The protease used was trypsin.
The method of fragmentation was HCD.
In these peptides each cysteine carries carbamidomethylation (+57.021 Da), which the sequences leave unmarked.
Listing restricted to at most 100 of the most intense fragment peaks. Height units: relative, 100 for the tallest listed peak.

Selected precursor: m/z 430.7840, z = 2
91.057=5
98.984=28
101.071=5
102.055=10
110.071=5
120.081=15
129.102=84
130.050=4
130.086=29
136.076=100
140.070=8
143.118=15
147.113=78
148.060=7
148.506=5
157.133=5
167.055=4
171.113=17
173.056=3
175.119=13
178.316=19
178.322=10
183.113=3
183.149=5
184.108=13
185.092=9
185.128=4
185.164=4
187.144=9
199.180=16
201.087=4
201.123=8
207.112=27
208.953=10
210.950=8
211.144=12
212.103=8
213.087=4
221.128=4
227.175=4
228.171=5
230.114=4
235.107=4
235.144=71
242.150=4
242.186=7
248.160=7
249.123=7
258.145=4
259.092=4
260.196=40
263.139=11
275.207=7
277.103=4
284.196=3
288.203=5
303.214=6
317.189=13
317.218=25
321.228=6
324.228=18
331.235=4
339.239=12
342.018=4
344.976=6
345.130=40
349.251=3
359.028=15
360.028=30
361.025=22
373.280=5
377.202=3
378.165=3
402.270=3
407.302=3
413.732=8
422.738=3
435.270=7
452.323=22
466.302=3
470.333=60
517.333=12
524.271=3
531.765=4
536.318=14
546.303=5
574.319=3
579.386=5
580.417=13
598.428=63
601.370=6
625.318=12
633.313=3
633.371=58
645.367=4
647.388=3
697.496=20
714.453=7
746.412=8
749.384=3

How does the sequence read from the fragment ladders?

The precursor is at m/z 430.7840, its charge is 2+, and its neutral mass is 859.553 Da.

y ladder from the C-terminus, baseline water + proton = 19.018:
y1 147.113: +128.095 = K
y2 260.196: +113.083 = L/I
y3 373.280: +113.084 = L/I
y4 470.333: +97.053 = P
y5 598.428: +128.095 = K
y6 697.496: +99.068 = V
What is left from the last y ion to MH+: 163.06 = Y

b ladder, read from the N-terminal end, beginning with a proton (1.007):
b2 263.139: +262.132 = perhaps V + Y (order unknown)
b? 601.370: +338.231 = a gap, not read here
b? 714.453: +113.083 = L/I
From the final b ion to the whole peptide (MH+ minus water): 128.10 = K

Spectrum assigned to YVKPLLK (calc. 859.553 Da). Caveat: nothing in these steps tells L from I.

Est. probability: 99%
Ions assigned: 129.102 -> y1-H2O; 130.086 -> y1-NH3; 136.076 -> imm(Y); 147.113 -> y1; 235.144 -> a2; 242.186 -> y2-H2O; 260.196 -> y2; 263.139 -> b2; 324.228 -> internal PLL; 339.239 -> internal KPL; 349.251 -> y6(2+); 373.280 -> y3; 452.323 -> y4-H2O; 470.333 -> y4; 598.428 -> y5; 601.370 -> b5; 697.496 -> y6; 714.453 -> b6